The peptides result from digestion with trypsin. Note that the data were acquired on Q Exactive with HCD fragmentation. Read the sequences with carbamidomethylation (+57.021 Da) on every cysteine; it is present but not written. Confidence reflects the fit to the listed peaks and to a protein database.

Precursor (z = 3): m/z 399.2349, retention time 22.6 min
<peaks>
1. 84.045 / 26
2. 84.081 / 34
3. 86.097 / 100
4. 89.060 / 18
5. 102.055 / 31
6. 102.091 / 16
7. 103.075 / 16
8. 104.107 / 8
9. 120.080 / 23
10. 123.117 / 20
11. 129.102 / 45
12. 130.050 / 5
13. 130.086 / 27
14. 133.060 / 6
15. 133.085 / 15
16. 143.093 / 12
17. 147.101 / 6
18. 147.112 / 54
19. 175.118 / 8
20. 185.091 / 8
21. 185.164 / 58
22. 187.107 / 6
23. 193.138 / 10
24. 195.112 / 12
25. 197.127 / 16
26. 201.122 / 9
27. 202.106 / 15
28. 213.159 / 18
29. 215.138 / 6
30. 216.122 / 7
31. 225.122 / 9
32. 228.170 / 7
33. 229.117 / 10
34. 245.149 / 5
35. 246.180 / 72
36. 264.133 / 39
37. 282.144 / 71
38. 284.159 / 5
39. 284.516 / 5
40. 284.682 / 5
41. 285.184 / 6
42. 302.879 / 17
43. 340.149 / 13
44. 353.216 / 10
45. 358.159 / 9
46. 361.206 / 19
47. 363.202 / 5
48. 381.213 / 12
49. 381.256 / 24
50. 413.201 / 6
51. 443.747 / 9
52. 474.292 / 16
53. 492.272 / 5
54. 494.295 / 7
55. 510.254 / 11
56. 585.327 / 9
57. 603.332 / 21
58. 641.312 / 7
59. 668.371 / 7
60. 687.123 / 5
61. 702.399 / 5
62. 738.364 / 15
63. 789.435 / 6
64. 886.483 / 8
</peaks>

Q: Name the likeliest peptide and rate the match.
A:
  LVPPSVELDVK (99%)

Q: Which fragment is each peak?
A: 84.045: immonium E-H2O | 84.081: immonium K-NH3 | 86.097: immonium L/I | 102.055: immonium E | 129.102: y(1)-H2O | 130.086: y(1)-NH3 | 147.112: y(1) | 185.164: a(2) | 213.159: b(2) | 228.170: y(2)-H2O | 246.180: y(2) | 264.133: int PPS-H2O | 282.144: int PPS | 284.159: int PSV | 340.149: int ELD-H2O | 358.159: int ELD | 361.206: y(3) | 381.213: int VPPS | 413.201: int PSVE | 443.747: y(8) 2+ | 474.292: y(4) | 492.272: y(9) 2+ | 494.295: b(5) | 510.254: int PPSVE | 585.327: y(5)-H2O | 603.332: y(5) | 641.312: int PSVELD | 702.399: y(6) | 789.435: y(7) | 886.483: y(8)